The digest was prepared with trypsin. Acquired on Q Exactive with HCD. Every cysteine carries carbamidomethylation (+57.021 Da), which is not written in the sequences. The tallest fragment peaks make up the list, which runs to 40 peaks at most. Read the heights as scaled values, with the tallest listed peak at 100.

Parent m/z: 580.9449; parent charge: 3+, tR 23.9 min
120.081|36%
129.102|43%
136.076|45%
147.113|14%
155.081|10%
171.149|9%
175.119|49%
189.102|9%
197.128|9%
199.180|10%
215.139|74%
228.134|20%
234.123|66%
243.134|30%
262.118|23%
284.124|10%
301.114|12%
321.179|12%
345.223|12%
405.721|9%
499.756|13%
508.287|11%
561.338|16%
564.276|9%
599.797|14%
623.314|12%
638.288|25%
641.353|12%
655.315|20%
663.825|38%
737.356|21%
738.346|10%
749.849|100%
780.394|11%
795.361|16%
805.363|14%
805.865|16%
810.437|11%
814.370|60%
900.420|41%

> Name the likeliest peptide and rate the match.
IEGDQAEIEDRFYR (near certain)

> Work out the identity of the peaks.
120.08 is F immonium; 136.08 is Y immonium; 175.12 is y1; 215.14 is a2; 243.13 is b2; 301.11 is int(GDQ); 321.18 is y4++; 499.76 is y7++; 564.28 is y8++; 599.80 is y9++; 641.35 is y4; 655.32 is y10-NH3++; 663.83 is y10++; 749.85 is y12++; 805.36 is y13-H2O++; 805.87 is y13-H2O++ M+1; 814.37 is y13++

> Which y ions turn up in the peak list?
y1, y4, y7, y8, y9, y10, y12 and y13.

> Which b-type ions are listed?
b2.

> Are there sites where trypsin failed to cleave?
The count is 1, after R11.